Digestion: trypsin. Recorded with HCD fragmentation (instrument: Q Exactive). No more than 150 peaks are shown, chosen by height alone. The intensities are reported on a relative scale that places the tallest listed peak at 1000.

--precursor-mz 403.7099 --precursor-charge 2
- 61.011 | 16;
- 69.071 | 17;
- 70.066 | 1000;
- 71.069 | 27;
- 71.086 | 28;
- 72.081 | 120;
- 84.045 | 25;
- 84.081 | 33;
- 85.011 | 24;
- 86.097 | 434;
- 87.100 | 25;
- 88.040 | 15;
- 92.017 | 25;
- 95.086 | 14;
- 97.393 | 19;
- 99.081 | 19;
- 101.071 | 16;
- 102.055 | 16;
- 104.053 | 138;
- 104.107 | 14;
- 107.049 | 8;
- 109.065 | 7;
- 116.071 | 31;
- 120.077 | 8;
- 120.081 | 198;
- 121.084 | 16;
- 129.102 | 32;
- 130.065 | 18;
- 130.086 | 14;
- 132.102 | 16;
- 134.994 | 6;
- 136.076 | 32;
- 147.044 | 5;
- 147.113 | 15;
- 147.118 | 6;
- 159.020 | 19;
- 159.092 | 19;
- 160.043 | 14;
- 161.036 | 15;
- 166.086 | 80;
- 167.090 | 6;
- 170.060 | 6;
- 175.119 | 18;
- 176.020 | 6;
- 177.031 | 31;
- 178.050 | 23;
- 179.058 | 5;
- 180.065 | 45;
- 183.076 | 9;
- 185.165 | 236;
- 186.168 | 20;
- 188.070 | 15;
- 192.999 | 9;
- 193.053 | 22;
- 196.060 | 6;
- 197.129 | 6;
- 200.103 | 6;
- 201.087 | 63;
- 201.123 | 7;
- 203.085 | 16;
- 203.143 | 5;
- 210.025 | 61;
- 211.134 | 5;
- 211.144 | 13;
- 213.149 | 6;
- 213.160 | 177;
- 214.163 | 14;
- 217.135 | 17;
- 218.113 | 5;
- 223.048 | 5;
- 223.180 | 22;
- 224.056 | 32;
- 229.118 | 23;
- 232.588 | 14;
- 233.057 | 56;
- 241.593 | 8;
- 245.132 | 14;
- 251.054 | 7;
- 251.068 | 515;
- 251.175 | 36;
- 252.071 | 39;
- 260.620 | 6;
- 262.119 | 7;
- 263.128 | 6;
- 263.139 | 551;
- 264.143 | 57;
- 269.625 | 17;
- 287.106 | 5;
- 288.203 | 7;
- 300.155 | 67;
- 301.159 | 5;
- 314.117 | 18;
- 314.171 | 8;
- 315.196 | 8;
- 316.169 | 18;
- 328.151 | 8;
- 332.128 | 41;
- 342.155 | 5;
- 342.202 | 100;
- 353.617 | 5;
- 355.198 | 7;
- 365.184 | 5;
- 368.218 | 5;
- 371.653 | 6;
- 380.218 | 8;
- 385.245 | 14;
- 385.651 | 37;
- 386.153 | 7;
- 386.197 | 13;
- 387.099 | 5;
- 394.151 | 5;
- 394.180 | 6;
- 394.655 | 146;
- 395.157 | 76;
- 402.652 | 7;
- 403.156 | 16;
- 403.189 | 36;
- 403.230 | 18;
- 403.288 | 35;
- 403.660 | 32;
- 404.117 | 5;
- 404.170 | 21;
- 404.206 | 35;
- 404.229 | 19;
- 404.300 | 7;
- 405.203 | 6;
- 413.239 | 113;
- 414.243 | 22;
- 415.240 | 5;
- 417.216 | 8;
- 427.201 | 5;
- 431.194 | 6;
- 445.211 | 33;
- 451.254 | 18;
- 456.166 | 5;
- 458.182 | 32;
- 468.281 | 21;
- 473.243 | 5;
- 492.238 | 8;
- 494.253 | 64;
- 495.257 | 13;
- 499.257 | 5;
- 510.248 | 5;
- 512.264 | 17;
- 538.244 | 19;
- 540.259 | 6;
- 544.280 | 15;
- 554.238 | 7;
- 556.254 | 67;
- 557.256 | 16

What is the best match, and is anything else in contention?
LVEAMPF (confidence 0.90)

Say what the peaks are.
imm. P (70.066); imm. P M+1 (71.069); imm. V (72.081); imm. E-18 (84.045); imm. L/I (86.097); imm. L/I M+1 (87.100); imm. E (102.055); imm. M (104.053); imm. F (120.081); imm. F M+1 (121.084); y1 (166.086); y1 M+1 (167.090); int(EA-18) (183.076); a2 (185.165); a2 M+1 (186.168); int(EA) (201.087); int(VE-28) (201.123); int(AM) (203.085); b2 (213.160); b2 M+1 (214.163); int(VE) (229.118); y2 (263.139); y2 M+1 (264.143); int(VEA) (300.155); int(VEA) M+1 (301.159); int(EAM-18) (314.117); int(EAM) (332.128); b3 (342.202); a4 (385.245); y3 (394.180); b4 (413.239); b4 M+1 (414.243); int(VEAM) (431.194); b5 (544.280)

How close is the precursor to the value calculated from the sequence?
From the calculated m/z, 403.7095, an error of +1.0 ppm follows.

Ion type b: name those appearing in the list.
b2, b3, b4 and b5.